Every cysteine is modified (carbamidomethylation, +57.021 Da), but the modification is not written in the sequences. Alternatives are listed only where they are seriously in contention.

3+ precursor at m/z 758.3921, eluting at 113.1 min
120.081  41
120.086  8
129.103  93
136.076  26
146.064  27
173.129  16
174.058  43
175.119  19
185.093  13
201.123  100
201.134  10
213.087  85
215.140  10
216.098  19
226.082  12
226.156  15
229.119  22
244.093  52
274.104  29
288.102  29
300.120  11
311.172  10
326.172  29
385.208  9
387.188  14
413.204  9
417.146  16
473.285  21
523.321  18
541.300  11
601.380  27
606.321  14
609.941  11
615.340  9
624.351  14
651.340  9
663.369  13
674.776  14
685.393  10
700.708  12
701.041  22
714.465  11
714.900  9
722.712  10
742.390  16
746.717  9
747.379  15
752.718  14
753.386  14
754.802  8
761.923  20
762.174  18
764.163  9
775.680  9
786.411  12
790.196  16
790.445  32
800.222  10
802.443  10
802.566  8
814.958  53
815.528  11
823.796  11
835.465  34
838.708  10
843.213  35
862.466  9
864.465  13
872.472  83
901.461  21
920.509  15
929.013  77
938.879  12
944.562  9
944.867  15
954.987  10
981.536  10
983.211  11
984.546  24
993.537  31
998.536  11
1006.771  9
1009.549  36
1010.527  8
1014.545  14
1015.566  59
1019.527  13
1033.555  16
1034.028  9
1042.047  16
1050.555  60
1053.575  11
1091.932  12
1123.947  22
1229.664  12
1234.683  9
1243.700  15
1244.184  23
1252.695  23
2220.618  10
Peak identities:
872.472	y15 2+
929.013	y16 2+
1050.555	y18 2+
814.958	y14 2+
174.058	b1
993.537	y17 2+
288.102	b2
601.380	y5
146.064	a1
701.041	y18 3+ 13C
473.285	y4
175.119	y1
417.146	b3
1042.047	y18-NH3 2+
920.509	y16-NH3 2+
752.718	prec-NH3 3+
700.708	y18 3+
714.465	y6
944.562	y8
714.900	y12 2+
Rank 1: (ac)-MNELDSLRQEAETLKNAIR - 99%
Formula: C94H161N29O34S | Precursor mass error: +2.8 ppm | Explained intensity: 28% | Backbone bonds with an ion: 11 of 18 | From protein: Guanine nucleotide-binding protein G(I)/G(S)/G(T) subunit beta-1 (LOC113496053, A0A7E5VRL3) | Organism: Trichoplusia ni | Neutral mass: 2272.154 Da | Order not fixed by the main ion series: S6-L7, R8-A11, E12-T13, N16-I18

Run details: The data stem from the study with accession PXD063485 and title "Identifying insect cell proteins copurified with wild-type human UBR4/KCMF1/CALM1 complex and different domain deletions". Sample from Trichoplusia ni. Recorded for this sample: strain: High Five cells; material: purified recombinant human UBR4/KCMF1/CALM1 complex with copurified insect proteins; extract: HisTrap affinity and size-exclusion purification. Digest: Asp-N. Tandem mass spectra were obtained on Orbitrap Exploris 480 by means of HCD fragmentation.